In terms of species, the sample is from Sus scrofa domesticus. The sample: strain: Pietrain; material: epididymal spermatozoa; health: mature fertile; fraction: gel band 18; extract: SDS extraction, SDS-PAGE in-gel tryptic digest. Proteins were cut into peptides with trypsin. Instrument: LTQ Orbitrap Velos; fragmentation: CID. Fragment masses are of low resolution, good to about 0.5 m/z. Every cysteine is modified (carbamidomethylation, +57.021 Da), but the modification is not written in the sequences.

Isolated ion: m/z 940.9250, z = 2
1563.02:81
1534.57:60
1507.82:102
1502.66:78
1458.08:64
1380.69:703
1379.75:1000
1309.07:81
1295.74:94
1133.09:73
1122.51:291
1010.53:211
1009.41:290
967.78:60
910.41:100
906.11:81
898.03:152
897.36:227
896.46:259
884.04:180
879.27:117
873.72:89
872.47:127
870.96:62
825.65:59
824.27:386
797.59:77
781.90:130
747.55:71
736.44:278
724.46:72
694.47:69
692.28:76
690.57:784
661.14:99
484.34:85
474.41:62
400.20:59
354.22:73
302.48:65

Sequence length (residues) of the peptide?
16 residues.

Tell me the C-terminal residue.
R, that is, arginine.

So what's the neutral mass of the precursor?
1879.835 Da. Working: subtract the proton mass 1.00728 from the m/z, then multiply by 2.

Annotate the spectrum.
736.44 (y6), 896.46 (y7 +C), 1009.41 (y8 +L), 1122.51 (y9 +I), 1379.75 (y11 +PC), 690.57 (y11 2+), 824.27 (y14 2+ +GPL), 872.47 (b8), 1534.57 (b13), 879.27 (y7-NH3), 484.34 (b5-H2O), 967.78 (b9-H2O), 474.41 (a5), 1010.53 (y8 13C), 1380.69 (y11 13C)

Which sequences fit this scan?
{"SFGPLPCILCTCQDGR": "very strong, 99%"}